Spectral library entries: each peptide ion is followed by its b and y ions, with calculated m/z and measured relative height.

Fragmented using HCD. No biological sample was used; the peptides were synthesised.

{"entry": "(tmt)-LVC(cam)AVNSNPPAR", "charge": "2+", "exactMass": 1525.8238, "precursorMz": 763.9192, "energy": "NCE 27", "Mz": [175.119, 246.156, 343.209, 343.254, 440.262, 442.323, 554.305, 602.353, 641.337, 673.390, 772.459, 854.448, 886.502, 925.485, 973.534, 1085.516, 1087.577, 1184.584, 1352.719], "intensity": [25, 1, 7, 100, 74, 64, 7, 18, 7, 20, 22, 12, 8, 10, 8, 31, 35, 29, 3], "ann": ["y1", "y2", "y3", "b1", "y4", "b2", "y5", "b3", "y6", "b4", "b5", "y8", "b6", "y9", "b7", "y10", "b8", "y11", "b11"]}

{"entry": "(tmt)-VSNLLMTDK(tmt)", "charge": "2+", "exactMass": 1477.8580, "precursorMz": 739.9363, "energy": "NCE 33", "Mz": [329.239, 376.276, 416.271, 491.303, 530.314, 592.350, 643.398, 723.391, 756.482, 836.475, 887.522, 949.559, 988.570, 1063.602, 1103.597, 1150.634], "intensity": [43, 100, 14, 12, 33, 32, 40, 42, 51, 40, 26, 14, 9, 13, 54, 52], "ann": ["b1", "y1", "b2", "y2", "b3", "y3", "b4", "y4", "b5", "y5", "b6", "y6", "b7", "y7", "b8", "y8"]}

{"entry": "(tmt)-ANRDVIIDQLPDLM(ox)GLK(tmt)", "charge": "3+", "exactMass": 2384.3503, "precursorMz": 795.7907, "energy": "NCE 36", "Mz": [301.207, 343.693, 347.212, 376.276, 393.227, 403.754, 449.769, 489.360, 506.311, 509.794, 546.381, 563.825, 566.336, 627.854, 684.396, 686.378, 693.417, 732.922, 785.447, 790.436, 806.501, 846.978, 898.531, 920.495, 921.528, 1011.615, 1018.580, 1126.642, 1254.700, 1259.723, 1367.784, 1579.864], "intensity": [1, 14, 2, 27, 4, 2, 9, 7, 9, 19, 37, 100, 2, 87, 34, 3, 9, 2, 2, 22, 6, 4, 4, 1, 4, 3, 19, 18, 12, 1, 9, 1], "ann": ["b1", "b4 2+", "y4 2+", "y1", "b5 2+", "y5 2+", "b6 2+", "y2", "b7 2+", "y7 2+", "y3", "b8 2+", "y8 2+", "b9 2+", "b10 2+", "b4", "y4", "b11 2+", "b5", "b12 2+", "y5", "b13 2+", "b6", "b14 2+", "y6", "b7", "y7", "b8", "b9", "y9", "b10", "b12"]}

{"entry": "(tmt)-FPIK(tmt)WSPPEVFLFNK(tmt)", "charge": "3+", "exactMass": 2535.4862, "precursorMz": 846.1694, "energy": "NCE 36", "Mz": [376.276, 377.239, 472.820, 474.291, 490.319, 565.860, 587.375, 609.376, 611.855, 637.387, 657.902, 660.382, 706.429, 750.471, 770.950, 820.484, 894.018, 897.540, 944.633, 950.560, 975.566, 996.608, 1024.095, 1032.108, 1080.635, 1125.651, 1130.713, 1217.745, 1222.703, 1319.756, 1406.788, 1540.893, 1592.867, 1639.961], "intensity": [26, 63, 29, 4, 36, 34, 17, 100, 4, 59, 5, 55, 2, 37, 49, 38, 30, 44, 14, 14, 10, 19, 3, 2, 47, 9, 16, 35, 36, 60, 14, 1, 5, 2], "ann": ["y1", "b1", "b4 2+", "b2", "y2", "b5 2+", "b3", "b6 2+", "y8 2+", "y3", "b7 2+", "y9 2+", "b8 2+", "y4", "b9 2+", "b10 2+", "b11 2+", "y5", "b4", "b12 2+", "y12 2+", "y6", "b13 2+", "y13 2+", "y14 2+", "y7", "b5", "b6", "y8", "y9", "y10", "b9", "y11", "b10"]}

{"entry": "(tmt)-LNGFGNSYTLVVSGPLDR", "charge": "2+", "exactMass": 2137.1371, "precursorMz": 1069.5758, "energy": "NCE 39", "Mz": [175.119, 290.146, 343.254, 457.297, 500.283, 514.319, 557.304, 644.336, 661.387, 718.409, 743.405, 832.451, 842.473, 919.484, 955.557, 1056.605, 1082.547, 1183.594, 1219.668, 1296.679, 1306.700, 1395.747, 1420.743, 1477.765, 1494.815, 1581.847, 1624.833, 1681.854, 1795.897], "intensity": [100, 6, 60, 48, 18, 34, 24, 35, 24, 18, 27, 26, 18, 23, 14, 16, 15, 26, 10, 23, 17, 20, 6, 20, 10, 5, 5, 10, 9], "ann": ["y1", "y2", "b1", "b2", "y4", "b3", "y5", "y6", "b4", "b5", "y7", "b6", "y8", "b7", "y9", "y10", "b8", "b9", "y11", "b10", "y12", "b11", "y13", "y14", "b12", "b13", "y15", "y16", "y17"]}

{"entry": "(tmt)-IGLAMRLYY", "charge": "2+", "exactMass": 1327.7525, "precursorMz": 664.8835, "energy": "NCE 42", "Mz": [182.081, 343.254, 345.145, 373.189, 400.276, 436.273, 492.815, 513.360, 574.347, 584.397, 614.330, 715.437, 745.370, 816.407, 929.491, 986.513], "intensity": [10, 29, 12, 5, 33, 40, 5, 59, 4, 100, 5, 26, 5, 7, 5, 32], "ann": ["y1", "b1", "y2", "y5 2+", "b2", "b6 2+", "b7 2+", "b3", "b8 2+", "b4", "y4", "b5", "y5", "y6", "y7", "y8"]}

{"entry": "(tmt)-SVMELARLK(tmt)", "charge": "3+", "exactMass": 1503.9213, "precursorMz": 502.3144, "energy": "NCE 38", "Mz": [245.184, 317.202, 323.234, 358.753, 376.276, 415.295, 416.271, 479.816, 489.360, 508.792, 545.336, 547.311, 565.334, 594.870, 676.354, 716.498, 789.438, 829.582, 860.475, 958.625, 1089.665], "intensity": [3, 23, 6, 8, 81, 88, 44, 4, 83, 46, 14, 47, 5, 22, 100, 3, 26, 3, 11, 2, 3], "ann": ["y2 2+", "b1", "y3 2+", "y4 2+", "y1", "y5 2+", "b2", "y6 2+", "y2", "b7 2+", "y7 2+", "b3", "b8 2+", "y8 2+", "b4", "y4", "b5", "y5", "b6", "y6", "y7"]}

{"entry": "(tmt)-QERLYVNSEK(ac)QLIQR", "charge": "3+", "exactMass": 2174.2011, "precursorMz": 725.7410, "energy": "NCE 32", "Mz": [175.119, 303.178, 322.190, 358.229, 416.262, 460.264, 487.271, 509.798, 529.346, 566.819, 610.335, 657.404, 674.857, 759.909, 823.939, 827.510, 844.976, 880.481, 909.497, 937.023, 956.552, 1001.052, 1043.584, 1157.627, 1348.706, 1532.843], "intensity": [51, 19, 17, 5, 16, 7, 10, 13, 21, 25, 17, 29, 55, 33, 100, 45, 15, 52, 13, 23, 15, 25, 20, 23, 6, 7], "ann": ["y1", "y2", "b3 2+", "b1", "y3", "b5 2+", "b2", "b6 2+", "y4", "b7 2+", "b8 2+", "y5", "b9 2+", "b10 2+", "b11 2+", "y6", "y13 2+", "b12 2+", "y14 2+", "b13 2+", "y7", "b14 2+", "y8", "y9", "b9", "y12"]}

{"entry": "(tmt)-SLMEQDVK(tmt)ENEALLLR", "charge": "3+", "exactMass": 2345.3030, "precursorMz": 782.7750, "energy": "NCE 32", "Mz": [175.119, 288.203, 317.202, 401.287, 430.286, 514.371, 561.327, 585.408, 657.901, 690.369, 695.394, 707.435, 714.451, 759.916, 764.948, 816.937, 818.428, 828.494, 828.978, 881.458, 893.499, 916.977, 933.455, 957.536, 959.019, 973.519, 1015.561, 1030.061, 1032.523, 1086.603, 1314.794], "intensity": [43, 8, 15, 5, 12, 2, 12, 18, 8, 15, 12, 100, 2, 10, 5, 8, 8, 10, 12, 22, 8, 27, 52, 8, 12, 27, 10, 18, 5, 20, 2], "ann": ["y1", "y2", "b1", "y3", "b2", "y4", "b3", "y5", "y9 2+", "b4", "b8 2+", "y10 2+", "y6", "b9 2+", "y11 2+", "b10 2+", "b5", "y7", "y12 2+", "b11 2+", "y13 2+", "b12 2+", "b6", "y8", "y14 2+", "b13 2+", "y15 2+", "b14 2+", "b7", "b15 2+", "y9"]}

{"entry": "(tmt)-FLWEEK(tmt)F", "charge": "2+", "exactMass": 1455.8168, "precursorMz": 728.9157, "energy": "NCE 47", "Mz": [377.239, 490.323, 523.344, 652.387, 676.402, 781.429, 805.445, 934.487, 967.509], "intensity": [100, 42, 14, 12, 16, 7, 11, 4, 3], "ann": ["b1", "b2", "y2", "y3", "b3", "y4", "b4", "b5", "y5"]}

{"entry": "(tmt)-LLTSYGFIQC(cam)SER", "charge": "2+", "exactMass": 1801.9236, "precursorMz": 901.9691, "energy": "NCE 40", "Mz": [175.119, 304.162, 343.254, 391.194, 456.338, 551.224, 557.386, 644.418, 679.283, 792.367, 807.481, 864.503, 996.457, 1011.571, 1124.655, 1159.520, 1246.552, 1252.714, 1347.600, 1460.684], "intensity": [60, 7, 100, 9, 42, 11, 24, 23, 8, 6, 11, 53, 16, 28, 6, 11, 15, 2, 18, 17], "ann": ["y1", "y2", "b1", "y3", "b2", "y4", "b3", "b4", "y5", "y6", "b5", "b6", "y8", "b7", "b8", "y9", "y10", "b9", "y11", "y12"]}

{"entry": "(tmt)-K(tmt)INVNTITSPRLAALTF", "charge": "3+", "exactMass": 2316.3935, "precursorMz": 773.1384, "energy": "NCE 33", "Mz": [166.086, 267.134, 294.218, 350.760, 407.781, 457.315, 514.337, 564.861, 587.428, 621.403, 671.927, 715.443, 814.555, 888.530, 934.080, 969.599, 975.562, 1026.141, 1076.610, 1189.694, 1290.742, 1404.785], "intensity": [31, 44, 12, 12, 69, 31, 81, 100, 12, 38, 25, 19, 6, 12, 6, 25, 19, 31, 56, 12, 12, 12], "ann": ["y1", "y2", "b1 2+", "b2 2+", "b3 2+", "b4 2+", "b5 2+", "b6 2+", "b1", "b7 2+", "b8 2+", "b9 2+", "b3", "y8", "b13 2+", "b14 2+", "y9", "b15 2+", "y10", "y11", "y12", "y13"]}

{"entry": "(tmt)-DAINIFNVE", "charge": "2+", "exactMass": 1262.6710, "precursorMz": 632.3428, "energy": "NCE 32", "Mz": [148.060, 247.129, 345.197, 416.234, 529.318, 643.361, 756.445, 903.514, 1017.557], "intensity": [7, 14, 3, 8, 15, 98, 100, 29, 45], "ann": ["y1", "y2", "b1", "b2", "b3", "b4", "b5", "b6", "b7"]}